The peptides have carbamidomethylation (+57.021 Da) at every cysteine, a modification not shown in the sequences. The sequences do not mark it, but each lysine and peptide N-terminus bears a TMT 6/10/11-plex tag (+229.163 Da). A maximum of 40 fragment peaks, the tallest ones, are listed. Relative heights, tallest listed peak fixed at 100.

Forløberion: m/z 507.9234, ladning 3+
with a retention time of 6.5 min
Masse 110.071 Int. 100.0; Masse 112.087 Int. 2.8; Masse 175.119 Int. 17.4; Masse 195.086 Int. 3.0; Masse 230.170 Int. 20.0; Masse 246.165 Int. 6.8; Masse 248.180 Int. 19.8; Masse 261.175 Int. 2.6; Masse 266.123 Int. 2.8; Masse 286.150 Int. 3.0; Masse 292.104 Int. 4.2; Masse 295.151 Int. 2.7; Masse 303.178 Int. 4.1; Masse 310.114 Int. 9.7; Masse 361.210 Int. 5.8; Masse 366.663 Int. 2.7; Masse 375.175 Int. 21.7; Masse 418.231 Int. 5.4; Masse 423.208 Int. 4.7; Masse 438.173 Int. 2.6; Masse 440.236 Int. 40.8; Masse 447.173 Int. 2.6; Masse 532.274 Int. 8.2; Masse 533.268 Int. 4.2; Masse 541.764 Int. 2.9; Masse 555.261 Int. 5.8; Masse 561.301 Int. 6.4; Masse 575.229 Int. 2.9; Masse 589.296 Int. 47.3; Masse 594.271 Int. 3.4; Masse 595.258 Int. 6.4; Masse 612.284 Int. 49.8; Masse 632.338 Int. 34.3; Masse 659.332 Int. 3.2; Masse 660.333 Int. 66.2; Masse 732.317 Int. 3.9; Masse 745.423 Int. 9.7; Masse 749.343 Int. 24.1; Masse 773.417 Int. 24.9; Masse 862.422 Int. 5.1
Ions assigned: y1 +R at 175.119 | y2 +Q at 303.178 | y3 +H at 440.236 | y4 +D at 555.261 | y5 +G at 612.284 | y6 +H at 749.343 | y6 2+ at 375.175 | y7 +L at 862.422 | b1 +M at 361.210 | b2 +G at 418.231 | b3 +N at 532.274 | b4 +G at 589.296 | b5 +A at 660.333 | b6 +L at 773.417 | b9 2+ +HGD at 541.764 | y2-NH3 at 286.150 | y3-NH3 at 423.208 | y5-H2O at 594.271 | y5-NH3 at 595.258 | y6-NH3 at 732.317 | y6-NH3 2+ at 366.663 | a4 at 561.301 | a5 at 632.338 | a6 at 745.423 | internal HG at 195.086 | internal HQ at 266.123 | internal HGD at 310.114 | internal GDHQ at 438.173 | internal HGDH at 447.173 | H immonium at 110.071 | R-NH3 immonium at 112.087 | intact tag at 230.170
Putative peptide: MGNGALHGDHQR
Conf.: 99%
Precursor mass error: +0.9 ppm
Cleavages seen: 11 of 11
Source protein: Complement C1q tumor necrosis factor-related protein 3 (C1QTNF3, Q9BXJ4)
Protein positions: 222-233

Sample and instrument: Sampled organism(s): Homo sapiens. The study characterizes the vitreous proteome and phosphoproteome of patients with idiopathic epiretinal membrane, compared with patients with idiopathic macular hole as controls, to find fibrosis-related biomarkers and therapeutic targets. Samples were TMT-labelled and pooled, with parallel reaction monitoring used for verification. Experimental condition: material: vitreous humor. Protease: trypsin. MS instrument: Orbitrap Exploris 480 | fragmentation: HCD.